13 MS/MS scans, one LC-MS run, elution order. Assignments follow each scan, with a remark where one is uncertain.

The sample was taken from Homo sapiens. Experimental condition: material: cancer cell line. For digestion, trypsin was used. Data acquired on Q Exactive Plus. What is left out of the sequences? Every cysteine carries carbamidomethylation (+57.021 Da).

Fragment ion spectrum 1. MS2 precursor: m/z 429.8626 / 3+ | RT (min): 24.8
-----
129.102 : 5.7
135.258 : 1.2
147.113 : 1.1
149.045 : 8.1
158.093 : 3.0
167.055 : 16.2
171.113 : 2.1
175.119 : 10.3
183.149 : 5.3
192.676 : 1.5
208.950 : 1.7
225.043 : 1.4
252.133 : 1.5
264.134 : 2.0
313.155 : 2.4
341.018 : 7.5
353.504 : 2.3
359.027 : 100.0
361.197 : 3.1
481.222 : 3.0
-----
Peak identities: no ion series assigned
Likeliest peptide: no reliable match
Measured neutral mass: 1286.566 Da

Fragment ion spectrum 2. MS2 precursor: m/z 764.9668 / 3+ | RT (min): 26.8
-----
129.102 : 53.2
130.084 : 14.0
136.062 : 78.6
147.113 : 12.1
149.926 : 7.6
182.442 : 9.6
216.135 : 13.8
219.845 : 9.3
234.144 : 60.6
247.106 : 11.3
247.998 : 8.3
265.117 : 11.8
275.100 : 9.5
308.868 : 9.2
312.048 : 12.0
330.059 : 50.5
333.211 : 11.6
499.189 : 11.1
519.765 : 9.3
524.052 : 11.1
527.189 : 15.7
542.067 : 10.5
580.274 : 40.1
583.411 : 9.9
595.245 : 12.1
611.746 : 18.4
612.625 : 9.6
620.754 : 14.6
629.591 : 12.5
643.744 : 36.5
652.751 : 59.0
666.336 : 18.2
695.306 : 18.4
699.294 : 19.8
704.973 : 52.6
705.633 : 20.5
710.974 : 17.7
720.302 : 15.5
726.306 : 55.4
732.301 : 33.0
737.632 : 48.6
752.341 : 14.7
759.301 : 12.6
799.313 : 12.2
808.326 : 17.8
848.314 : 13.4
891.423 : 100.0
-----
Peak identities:
147.113	y1 +K
234.144	y2 +S
333.211	y3 +V
580.274	y5 +CS
695.306	y6 +D
891.423	y8 +PV
129.102	y1-H2O
130.084	y1-NH3
216.135	y2-H2O
752.341	y14-H3PO4++
275.100	b2-H2O
527.189	b4-H2O
652.751	b11-H3PO4++
808.326	b14-H3PO4++
848.314	b14-H2O++
265.117	a2
732.301	precursor-H3PO4+++
759.301	precursor-NH3+++
Likeliest peptide: EYDHM(ox)NGSRES(ph)PVDCSVSK
Conf.: 0.80
Also possible: EYDHM(ox)NGS(ph)RESPVDCSVSK [0.10]
These differ only in where the modification sits.
Source protein: Friend leukemia integration 1 transcription factor (FLI1, Q01543) | Measured neutral mass: 2291.879 Da

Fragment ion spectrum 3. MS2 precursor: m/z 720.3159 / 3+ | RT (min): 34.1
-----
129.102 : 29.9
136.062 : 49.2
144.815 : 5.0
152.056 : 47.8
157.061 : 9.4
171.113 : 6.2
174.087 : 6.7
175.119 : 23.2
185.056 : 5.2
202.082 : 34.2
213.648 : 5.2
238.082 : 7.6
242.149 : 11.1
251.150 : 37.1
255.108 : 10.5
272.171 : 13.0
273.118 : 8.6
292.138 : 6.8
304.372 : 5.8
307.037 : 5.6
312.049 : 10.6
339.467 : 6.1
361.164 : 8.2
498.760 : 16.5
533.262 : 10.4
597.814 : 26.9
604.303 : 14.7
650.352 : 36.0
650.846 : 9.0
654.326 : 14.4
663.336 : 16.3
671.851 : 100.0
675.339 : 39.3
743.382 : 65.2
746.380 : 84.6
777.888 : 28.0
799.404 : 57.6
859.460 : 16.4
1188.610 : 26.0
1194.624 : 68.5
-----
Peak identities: no ion series assigned
Likeliest peptide: no confident match
Measured neutral mass: 2157.926 Da

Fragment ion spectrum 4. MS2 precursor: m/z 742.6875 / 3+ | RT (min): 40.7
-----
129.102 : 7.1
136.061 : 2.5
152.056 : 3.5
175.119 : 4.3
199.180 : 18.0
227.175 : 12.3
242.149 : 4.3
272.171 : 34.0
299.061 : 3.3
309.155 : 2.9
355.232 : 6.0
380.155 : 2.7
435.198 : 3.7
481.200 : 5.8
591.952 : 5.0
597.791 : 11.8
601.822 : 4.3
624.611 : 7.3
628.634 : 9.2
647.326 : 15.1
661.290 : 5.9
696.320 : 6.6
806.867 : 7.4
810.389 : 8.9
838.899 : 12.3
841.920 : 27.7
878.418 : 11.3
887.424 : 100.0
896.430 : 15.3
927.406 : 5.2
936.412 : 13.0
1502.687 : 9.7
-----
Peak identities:
175.119	y1 +R
272.171	y2 +P
696.320	y13++
936.412	y19++
624.611	y19+++
227.175	b2 +LL
355.232	b3 +Q
597.791	y12-H3PO4++
647.326	y13-H3PO4++
810.389	y17-H3PO4++
838.899	y18-H3PO4++
887.424	y19-H3PO4++
927.406	y19-H2O++
199.180	a2
242.149	internal LQ
481.200	internal PGGGPD
Likeliest peptide: LLQPGGGPDVGTGAPRPGCS(ph)PR
Conf.: 0.85
Also possible: LLQPGGGPDVGT(ph)GAPRPGCSPR [0.05]
These differ only in where the modification sits.
Molecular formula: C90H149N30O32PS | Calculated monoisotopic mass: 2225.0413 Da | Share of listed intensity explained: 69% | Source protein: Torsin-4A (TOR4A, Q9NXH8) | Measured neutral mass: 2225.041 Da

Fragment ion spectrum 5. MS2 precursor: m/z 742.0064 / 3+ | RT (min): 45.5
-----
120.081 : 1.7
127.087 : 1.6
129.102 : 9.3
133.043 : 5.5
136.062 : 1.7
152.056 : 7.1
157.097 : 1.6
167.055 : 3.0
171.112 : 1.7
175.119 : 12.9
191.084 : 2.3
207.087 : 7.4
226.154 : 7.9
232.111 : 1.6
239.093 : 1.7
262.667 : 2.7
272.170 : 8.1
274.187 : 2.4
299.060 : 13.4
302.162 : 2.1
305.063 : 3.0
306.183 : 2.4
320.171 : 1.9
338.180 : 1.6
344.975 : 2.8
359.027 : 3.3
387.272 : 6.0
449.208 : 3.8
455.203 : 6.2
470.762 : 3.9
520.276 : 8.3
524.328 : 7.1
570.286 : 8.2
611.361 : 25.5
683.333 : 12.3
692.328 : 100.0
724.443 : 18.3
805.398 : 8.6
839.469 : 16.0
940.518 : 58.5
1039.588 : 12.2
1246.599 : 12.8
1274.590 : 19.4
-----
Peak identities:
175.119	y1 +R
274.187	y2 +V
387.272	y3 +L
524.328	y4 +H
262.667	y4++
611.361	y5 +S
306.183	y5++
724.443	y6 +I
839.469	y7 +D
940.518	y8 +T
470.762	y8++
1039.588	y9 +V
226.154	b2 +KP
570.286	b6
692.328	y12-NH3++
320.171	internal ISH-H2O
338.180	internal ISH
133.043	imm(C(cam))
Likeliest peptide: KPTDGAS(ph)SSNCVTDISHLVR
Conf.: 0.35
Also possible: KPTDGASS(ph)SNCVTDISHLVR [0.30]; KPTDGASSS(ph)NCVTDISHLVR [0.30]
These differ only in where the modification sits.
Source protein: Nuclear autoantigenic sperm protein (NASP, P49321) | Measured neutral mass: 2222.997 Da

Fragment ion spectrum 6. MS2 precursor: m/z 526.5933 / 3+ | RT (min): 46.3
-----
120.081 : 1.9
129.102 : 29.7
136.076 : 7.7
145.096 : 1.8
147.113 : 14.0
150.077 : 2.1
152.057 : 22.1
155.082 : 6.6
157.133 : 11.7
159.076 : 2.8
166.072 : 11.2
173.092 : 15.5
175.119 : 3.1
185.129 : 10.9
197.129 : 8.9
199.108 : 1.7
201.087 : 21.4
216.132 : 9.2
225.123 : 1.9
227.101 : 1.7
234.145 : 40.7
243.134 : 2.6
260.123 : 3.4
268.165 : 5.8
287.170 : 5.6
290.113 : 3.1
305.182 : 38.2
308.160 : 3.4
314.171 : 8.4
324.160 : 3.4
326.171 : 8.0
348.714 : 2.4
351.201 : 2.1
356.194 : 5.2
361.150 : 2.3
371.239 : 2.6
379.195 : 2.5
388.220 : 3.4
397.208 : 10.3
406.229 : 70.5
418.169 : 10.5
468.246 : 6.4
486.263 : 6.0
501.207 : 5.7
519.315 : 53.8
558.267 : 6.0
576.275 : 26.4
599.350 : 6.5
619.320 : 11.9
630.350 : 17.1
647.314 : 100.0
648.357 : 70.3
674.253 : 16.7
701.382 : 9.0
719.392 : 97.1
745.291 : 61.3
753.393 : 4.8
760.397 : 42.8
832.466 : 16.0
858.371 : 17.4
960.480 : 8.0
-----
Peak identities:
147.113	y1 +K
234.145	y2 +S
185.129	b2 +AL
314.171	b3 +E
760.397	b7
129.102	y1-H2O
216.132	y2-H2O
157.133	a2
120.081	imm(F)
Likeliest peptide: ALEADFLTNMHTSK
Conf.: 0.30
Also possible: LSRSDPHRCSFSK isolated at M+1 [0.25]
More than one peptide fits the precursor and some of the fragments.
Measured neutral mass: 1576.758 Da

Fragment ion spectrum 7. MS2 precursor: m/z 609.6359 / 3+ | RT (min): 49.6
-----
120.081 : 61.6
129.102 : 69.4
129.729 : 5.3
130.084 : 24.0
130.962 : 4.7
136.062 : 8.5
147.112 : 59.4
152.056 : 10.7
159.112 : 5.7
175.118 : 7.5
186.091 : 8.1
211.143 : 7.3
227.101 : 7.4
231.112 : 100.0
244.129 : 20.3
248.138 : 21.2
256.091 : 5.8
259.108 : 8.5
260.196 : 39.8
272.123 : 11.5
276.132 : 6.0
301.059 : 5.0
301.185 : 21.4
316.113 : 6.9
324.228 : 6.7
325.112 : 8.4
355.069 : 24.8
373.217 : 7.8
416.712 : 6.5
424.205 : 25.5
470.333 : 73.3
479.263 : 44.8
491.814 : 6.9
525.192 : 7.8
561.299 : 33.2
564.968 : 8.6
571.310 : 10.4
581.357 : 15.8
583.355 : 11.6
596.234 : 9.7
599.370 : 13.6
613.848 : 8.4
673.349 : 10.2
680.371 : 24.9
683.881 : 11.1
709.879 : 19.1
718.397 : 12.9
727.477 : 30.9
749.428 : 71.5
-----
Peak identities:
147.112	y1 +K
260.196	y2 +I
470.333	y4 +PI
599.370	y5 +E
727.477	y6 +K
491.814	y9++ +AAL
613.848	y11++ +DE
276.132	b2 +QF
129.102	y1-H2O
130.084	y1-NH3
581.357	y5-H2O
683.881	y13-H3PO4++
259.108	b2-NH3
248.138	a2
272.123	internal EAA
316.113	internal ADE
324.228	internal PII
120.081	imm(F)
Likeliest peptide: QFSS(ph)ADEAALKEPIIK
Conf.: 0.75
Also possible: QFS(ph)SADEAALKEPIIK [0.20]
These differ only in where the modification sits.
Source protein: Methylcrotonoyl-CoA carboxylase beta chain, mitochondrial (MCCC2, Q9HCC0) | Measured neutral mass: 1825.886 Da

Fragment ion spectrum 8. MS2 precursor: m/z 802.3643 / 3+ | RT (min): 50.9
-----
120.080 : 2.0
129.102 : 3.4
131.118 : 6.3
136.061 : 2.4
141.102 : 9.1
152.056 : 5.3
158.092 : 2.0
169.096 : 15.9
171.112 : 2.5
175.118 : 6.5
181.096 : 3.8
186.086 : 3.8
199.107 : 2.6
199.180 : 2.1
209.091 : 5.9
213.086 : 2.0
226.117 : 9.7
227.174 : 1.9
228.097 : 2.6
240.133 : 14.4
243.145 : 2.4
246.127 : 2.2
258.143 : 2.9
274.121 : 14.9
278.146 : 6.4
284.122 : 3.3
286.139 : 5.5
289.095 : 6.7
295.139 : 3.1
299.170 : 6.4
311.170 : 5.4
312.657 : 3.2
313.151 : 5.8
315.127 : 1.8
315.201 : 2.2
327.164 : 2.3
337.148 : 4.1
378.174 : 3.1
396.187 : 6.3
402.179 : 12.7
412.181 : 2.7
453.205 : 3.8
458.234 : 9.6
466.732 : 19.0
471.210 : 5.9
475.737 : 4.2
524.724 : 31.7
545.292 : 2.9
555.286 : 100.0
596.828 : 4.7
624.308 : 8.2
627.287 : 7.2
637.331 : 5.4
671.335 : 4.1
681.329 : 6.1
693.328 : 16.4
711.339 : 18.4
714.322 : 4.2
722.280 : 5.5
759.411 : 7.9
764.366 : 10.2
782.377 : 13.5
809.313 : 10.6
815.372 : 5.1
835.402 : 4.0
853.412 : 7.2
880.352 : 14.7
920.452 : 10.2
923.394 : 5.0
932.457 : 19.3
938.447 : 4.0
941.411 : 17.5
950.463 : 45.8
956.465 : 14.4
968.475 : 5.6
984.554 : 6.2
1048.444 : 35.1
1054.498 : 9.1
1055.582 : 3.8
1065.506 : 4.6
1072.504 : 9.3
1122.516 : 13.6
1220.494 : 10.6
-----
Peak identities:
175.118	y1 +R
181.096	y3++ +GE
458.234	y4 +P
555.286	y5 +P
278.146	y5++
722.280	y6 +S(ph)
809.313	y7 +S
880.352	y8 +A
1048.444	y10 +PA
524.724	y10++
1220.494	y12 +GD
274.121	b2 +LC
402.179	b3 +Q
627.287	b5 +PQ
714.322	b6 +S
815.372	b7 +T
1072.504	b10 +GSL
158.092	y1-NH3
624.308	y6-H3PO4
312.657	y6-H3PO4++
711.339	y7-H3PO4
782.377	y8-H3PO4
853.412	y9-H3PO4
950.463	y10-H3PO4
475.737	y10-H3PO4++
1122.516	y12-H3PO4
941.411	b9-H2O
1054.498	b10-H2O
246.127	a2
141.102	internal PA-CO
169.096	internal PA
171.112	internal LG
199.180	internal LL-CO
213.086	internal DP
226.117	internal QP
227.174	internal LL
240.133	internal PAA
258.143	internal GSL
284.122	internal DPA
286.139	internal LGD
289.095	internal CQ
295.139	internal PQS-H2O
313.151	internal PQS
327.164	internal PAAS
Likeliest peptide: LCQPQSTGSLLGDPAASS(ph)PPGER
Conf.: 0.99
Molecular formula: C96H158N29O39PS | Calculated monoisotopic mass: 2404.0730 Da | Share of listed intensity explained: 69% | Source protein: RNA polymerase II elongation factor ELL (ELL, P55199) | Measured neutral mass: 2404.071 Da

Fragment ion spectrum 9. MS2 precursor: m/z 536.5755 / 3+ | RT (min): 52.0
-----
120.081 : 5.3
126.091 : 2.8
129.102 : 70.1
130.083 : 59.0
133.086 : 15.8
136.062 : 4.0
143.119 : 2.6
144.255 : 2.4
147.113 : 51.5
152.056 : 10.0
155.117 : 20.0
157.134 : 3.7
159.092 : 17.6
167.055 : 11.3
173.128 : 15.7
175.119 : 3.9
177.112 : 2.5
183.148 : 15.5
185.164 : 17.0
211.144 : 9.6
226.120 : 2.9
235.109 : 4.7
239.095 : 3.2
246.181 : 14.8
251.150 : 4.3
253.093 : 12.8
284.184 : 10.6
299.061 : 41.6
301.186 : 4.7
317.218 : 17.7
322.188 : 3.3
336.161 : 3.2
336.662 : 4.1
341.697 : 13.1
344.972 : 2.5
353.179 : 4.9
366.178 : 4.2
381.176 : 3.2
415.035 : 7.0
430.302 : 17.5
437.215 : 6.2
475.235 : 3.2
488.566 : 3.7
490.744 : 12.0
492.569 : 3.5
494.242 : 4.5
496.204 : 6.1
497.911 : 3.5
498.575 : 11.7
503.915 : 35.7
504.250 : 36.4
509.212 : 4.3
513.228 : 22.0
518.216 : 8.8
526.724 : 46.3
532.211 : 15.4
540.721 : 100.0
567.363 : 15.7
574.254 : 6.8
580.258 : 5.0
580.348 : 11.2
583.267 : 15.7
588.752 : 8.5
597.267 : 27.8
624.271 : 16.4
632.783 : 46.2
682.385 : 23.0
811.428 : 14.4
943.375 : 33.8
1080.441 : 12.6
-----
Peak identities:
147.113	y1 +K
246.181	y2 +V
317.218	y3 +A
430.302	y4 +L
567.363	y5 +H
284.184	y5++
682.385	y6 +D
341.697	y6++
811.428	y7 +E
129.102	y1-H2O
490.744	y8-NH3++
513.228	b5-H3PO4
943.375	b8-H3PO4
1080.441	b9-H3PO4
540.721	b9-H3PO4++
597.267	b10-H3PO4++
632.783	b11-H3PO4++
253.093	a2
503.915	precursor-H3PO4+++
251.150	internal HL
322.188	internal HLA
366.178	internal DHL
437.215	internal DHLA
159.092	imm(W)
504.250	precursor-H3PO4+++ M+1
Likeliest peptide: S(ph)LTNDWEDHLAVK
Conf.: 0.90
Also possible: SLT(ph)NDWEDHLAVK [0.10]
These differ only in where the modification sits.
Molecular formula: C67H103N18O26P | Calculated monoisotopic mass: 1606.7029 Da | Share of listed intensity explained: 58% | Measured neutral mass: 1606.705 Da

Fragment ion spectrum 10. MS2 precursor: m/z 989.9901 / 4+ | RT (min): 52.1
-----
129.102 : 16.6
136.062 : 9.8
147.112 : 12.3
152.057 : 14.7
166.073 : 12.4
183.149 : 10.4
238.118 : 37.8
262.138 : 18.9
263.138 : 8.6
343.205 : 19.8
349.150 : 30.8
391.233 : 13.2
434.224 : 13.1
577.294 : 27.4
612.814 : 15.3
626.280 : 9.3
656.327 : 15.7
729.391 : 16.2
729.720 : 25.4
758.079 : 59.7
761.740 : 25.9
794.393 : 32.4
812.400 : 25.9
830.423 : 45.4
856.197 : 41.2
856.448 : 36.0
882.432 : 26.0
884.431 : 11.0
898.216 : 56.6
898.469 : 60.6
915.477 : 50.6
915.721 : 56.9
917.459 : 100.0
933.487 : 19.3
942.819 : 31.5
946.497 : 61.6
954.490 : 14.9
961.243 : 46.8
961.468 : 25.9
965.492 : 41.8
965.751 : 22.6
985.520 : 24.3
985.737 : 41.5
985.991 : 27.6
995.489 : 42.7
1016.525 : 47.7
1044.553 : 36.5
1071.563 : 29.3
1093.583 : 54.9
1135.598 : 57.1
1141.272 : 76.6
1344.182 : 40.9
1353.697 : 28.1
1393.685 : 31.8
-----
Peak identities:
147.112	y1 +K
262.138	y2 +D
434.224	y4 +TA
830.423	y8
917.459	y9 +S
1016.525	y10 +V
577.294	y11++ +H
612.814	y12++ +A
758.079	y22+++
942.819	y27+++
898.216	y35++++
129.102	y1-H2O
1071.563	y21-NH3++
1353.697	b27-H3PO4++
965.492	precursor-H3PO4++++
985.737	precursor-NH3++++
898.469	y35++++ M+1
965.751	precursor-H3PO4++++ M+1
985.991	precursor-NH3++++ M+1
Likeliest peptide: EAS(ph)PAPLAQGEPGREDLPTRLPALGEAHVSPEVATADK
Conf.: 0.85
Molecular formula: C167H271N48O61P | Calculated monoisotopic mass: 3955.9317 Da | Share of listed intensity explained: 40% | Source protein: PHD and RING finger domain-containing protein 1 (PHRF1, Q9P1Y6) | Measured neutral mass: 3955.931 Da

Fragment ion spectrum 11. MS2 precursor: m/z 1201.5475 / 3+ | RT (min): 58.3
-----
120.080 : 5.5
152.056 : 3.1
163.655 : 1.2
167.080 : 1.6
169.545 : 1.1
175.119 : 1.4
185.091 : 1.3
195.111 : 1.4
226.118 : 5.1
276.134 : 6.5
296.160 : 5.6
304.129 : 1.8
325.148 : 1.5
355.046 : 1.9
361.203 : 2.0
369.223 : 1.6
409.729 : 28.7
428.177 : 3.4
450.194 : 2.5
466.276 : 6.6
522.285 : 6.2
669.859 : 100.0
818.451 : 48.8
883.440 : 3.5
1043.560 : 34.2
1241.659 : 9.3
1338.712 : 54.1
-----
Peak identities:
175.119	y1 +R
369.223	y3 +PP
466.276	y4 +P
361.203	y7++ +PTG
818.451	y8 +P
409.729	y8++
1043.560	y10 +PQ
522.285	y10++
1241.659	y12 +PT
1338.712	y13 +P
669.859	y13++
883.440	y18++
450.194	b4
304.129	b3-H2O
195.111	internal PP
226.118	internal PQ
276.134	internal FQ
296.160	internal PPT
428.177	internal PGASD
120.080	imm(F)
Likeliest peptide: SSFQITSVTTDYEGPGS(ph)PGASDPPTPQPPTGPPPR
Conf.: 0.40
Also possible: SSFQITS(ph)VTTDYEGPGSPGASDPPTPQPPTGPPPR [0.15]; SSFQITSVTTDY(ph)EGPGSPGASDPPTPQPPTGPPPR [0.10]; SSFQIT(ph)SVTTDYEGPGSPGASDPPTPQPPTGPPPR [0.10]
These differ only in where the modification sits.
Measured neutral mass: 3601.621 Da

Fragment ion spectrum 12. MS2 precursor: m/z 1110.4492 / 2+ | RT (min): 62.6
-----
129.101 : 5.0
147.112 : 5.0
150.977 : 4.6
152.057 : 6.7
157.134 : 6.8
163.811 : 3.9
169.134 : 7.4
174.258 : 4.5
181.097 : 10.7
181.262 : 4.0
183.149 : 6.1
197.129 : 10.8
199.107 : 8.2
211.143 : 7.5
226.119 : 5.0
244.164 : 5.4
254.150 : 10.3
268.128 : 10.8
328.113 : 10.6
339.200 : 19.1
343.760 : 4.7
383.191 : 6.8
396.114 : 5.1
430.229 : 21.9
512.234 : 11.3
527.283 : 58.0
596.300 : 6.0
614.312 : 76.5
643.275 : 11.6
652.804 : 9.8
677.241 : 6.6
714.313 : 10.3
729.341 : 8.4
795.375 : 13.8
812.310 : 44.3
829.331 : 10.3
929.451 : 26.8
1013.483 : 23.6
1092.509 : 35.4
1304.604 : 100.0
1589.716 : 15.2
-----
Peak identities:
147.112	y1 +K
430.229	y4 +EPG
527.283	y5 +P
614.312	y6 +S
129.101	y1-H2O
596.300	y6-H2O
714.313	b7-H2O
Likeliest peptide: M(ox)QAGQISVQSS(ph)EPS(ph)SPEPGK
Conf.: 0.10
Also possible: M(ox)QAGQISVQSS(ph)EPSS(ph)PEPGK [0.10]; M(ox)QAGQIS(ph)VQSS(ph)EPSSPEPGK [0.10]; M(ox)QAGQIS(ph)VQS(ph)SEPSSPEPGK [0.05]
These differ only in where the modification sits.
Measured neutral mass: 2218.884 Da

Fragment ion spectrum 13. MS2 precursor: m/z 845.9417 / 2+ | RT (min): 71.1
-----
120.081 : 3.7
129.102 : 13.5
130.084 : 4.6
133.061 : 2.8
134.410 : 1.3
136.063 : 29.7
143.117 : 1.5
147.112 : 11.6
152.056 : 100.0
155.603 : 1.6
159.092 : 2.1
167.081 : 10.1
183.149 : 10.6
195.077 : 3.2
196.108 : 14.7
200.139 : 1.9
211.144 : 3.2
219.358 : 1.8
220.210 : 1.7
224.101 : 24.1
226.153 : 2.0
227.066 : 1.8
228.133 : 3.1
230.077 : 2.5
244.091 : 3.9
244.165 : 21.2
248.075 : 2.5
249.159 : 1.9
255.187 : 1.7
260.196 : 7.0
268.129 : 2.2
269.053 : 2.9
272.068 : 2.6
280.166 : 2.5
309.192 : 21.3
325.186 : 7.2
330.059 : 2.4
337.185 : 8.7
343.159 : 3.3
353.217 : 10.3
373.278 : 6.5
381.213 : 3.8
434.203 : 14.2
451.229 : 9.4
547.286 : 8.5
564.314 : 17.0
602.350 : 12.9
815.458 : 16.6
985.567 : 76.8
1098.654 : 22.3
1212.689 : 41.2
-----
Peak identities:
147.112	y1 +K
260.196	y2 +L
373.278	y3 +L
602.350	y5 +ND
815.458	y7 +NV
985.567	y9 +GL
1098.654	y10 +L
1212.689	y11 +N
269.053	b2 +TS(ph)
129.102	y1-H2O
130.084	y1-NH3
268.129	b3-H3PO4
381.213	b4-H3PO4
325.186	internal PIN
343.159	internal NDL
Likeliest peptide: TS(ph)PINLGLNVNDLLK
Conf.: 0.95
Also possible: T(ph)SPINLGLNVNDLLK [0.05]
These differ only in where the modification sits.
Molecular formula: C71H124N19O26P | Calculated monoisotopic mass: 1689.8703 Da | Share of listed intensity explained: 40% | Source protein: Protein Tob1 (TOB1, P50616) | Measured neutral mass: 1689.869 Da